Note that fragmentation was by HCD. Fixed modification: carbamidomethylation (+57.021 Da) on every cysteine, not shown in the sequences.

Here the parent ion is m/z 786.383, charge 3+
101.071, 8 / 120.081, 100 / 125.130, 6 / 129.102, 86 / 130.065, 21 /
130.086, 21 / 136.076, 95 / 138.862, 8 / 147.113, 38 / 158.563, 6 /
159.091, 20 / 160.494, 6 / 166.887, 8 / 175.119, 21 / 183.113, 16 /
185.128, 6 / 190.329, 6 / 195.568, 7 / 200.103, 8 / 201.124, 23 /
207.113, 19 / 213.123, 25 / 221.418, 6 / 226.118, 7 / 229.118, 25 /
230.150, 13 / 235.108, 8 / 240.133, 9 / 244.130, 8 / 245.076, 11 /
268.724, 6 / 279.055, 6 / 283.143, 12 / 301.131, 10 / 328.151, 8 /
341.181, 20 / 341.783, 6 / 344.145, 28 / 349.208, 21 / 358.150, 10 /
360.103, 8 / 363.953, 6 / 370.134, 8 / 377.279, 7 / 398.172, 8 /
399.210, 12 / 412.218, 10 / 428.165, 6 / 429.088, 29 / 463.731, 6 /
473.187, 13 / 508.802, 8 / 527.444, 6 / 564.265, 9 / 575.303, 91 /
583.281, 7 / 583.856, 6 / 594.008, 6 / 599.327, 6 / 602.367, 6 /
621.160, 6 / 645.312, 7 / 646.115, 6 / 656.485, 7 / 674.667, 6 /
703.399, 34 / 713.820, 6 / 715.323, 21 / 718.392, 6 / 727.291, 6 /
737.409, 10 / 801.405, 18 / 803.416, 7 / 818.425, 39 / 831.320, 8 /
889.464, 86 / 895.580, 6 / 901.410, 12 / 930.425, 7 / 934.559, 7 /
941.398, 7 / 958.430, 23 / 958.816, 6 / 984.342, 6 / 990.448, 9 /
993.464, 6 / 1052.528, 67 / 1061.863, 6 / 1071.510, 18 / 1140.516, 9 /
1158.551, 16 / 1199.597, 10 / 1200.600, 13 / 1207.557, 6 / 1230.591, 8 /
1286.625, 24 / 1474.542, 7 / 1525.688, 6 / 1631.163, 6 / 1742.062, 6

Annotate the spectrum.
147.11 [y1 +K] | 349.21 [y3 +TT] | 575.30 [y5 +PE] | 703.40 [y6 +K] | 818.43 [y7 +D] | 889.46 [y8 +A] | 1052.53 [y9 +Y] | 1199.60 [y10 +F] | 1286.63 [y11 +S] | 229.12 [b2 +LD] | 344.15 [b3 +D] | 473.19 [b4 +E] | 715.32 [b6 +KN] | 901.41 [b7 +W] | 958.43 [b8 +G] | 1071.51 [b9 +L] | 1158.55 [b10 +S] | 129.10 [y1-18] | 130.09 [y1-17] | 230.15 [y2-18] | 801.41 [y7-17] | 941.40 [b8-17] | 201.12 [a2] | 930.43 [a8] | 207.11 [internal SF-28] | 235.11 [internal SF] | 244.13 [internal DK] | 245.08 [internal DE] | 301.13 [internal NW] | 328.15 [internal PET] | 341.18 [internal DKP] | 358.15 [internal NWG] | 360.10 [internal DDE] | 398.17 [internal SFY] | 412.22 [internal ADKP] | 120.08 [Imm-F] | 136.08 [Imm-Y] | 159.09 [Imm-W] | 1200.60 [y10 iso1]

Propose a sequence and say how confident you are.
* LDDEKNWGLSFYADKPETTK 99%